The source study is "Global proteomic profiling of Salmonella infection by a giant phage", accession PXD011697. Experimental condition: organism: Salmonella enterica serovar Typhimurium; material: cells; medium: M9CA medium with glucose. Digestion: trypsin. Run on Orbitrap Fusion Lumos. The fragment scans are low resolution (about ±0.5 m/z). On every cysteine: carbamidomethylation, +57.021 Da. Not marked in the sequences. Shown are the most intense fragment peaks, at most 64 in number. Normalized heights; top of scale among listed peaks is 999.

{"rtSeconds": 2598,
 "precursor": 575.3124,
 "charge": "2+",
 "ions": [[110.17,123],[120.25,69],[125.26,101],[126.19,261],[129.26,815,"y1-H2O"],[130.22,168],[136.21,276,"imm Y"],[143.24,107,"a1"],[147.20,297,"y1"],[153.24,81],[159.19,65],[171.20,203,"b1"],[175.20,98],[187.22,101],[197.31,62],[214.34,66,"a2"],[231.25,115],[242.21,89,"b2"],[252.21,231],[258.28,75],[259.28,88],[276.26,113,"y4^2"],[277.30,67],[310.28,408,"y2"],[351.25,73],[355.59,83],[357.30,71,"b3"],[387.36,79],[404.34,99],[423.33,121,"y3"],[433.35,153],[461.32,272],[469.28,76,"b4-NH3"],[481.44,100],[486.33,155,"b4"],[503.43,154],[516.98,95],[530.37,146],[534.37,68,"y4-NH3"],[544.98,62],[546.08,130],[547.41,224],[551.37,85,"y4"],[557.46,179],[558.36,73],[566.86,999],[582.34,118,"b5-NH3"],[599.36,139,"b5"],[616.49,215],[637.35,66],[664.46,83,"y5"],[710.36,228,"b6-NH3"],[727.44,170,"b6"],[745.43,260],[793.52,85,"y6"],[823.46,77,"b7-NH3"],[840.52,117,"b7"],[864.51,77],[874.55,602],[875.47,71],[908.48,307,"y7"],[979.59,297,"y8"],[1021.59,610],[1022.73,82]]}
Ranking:
1. [Acetyl]-KADEIQIYK (prob. 0.85)
Modifications: acetylation on the N-terminus | Molecular formula: C52H84N12O17 | Monoisotopic mass: 1148.6077 Da | Precursor error: +2.2 ppm | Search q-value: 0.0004 | Stretches of unproven order: none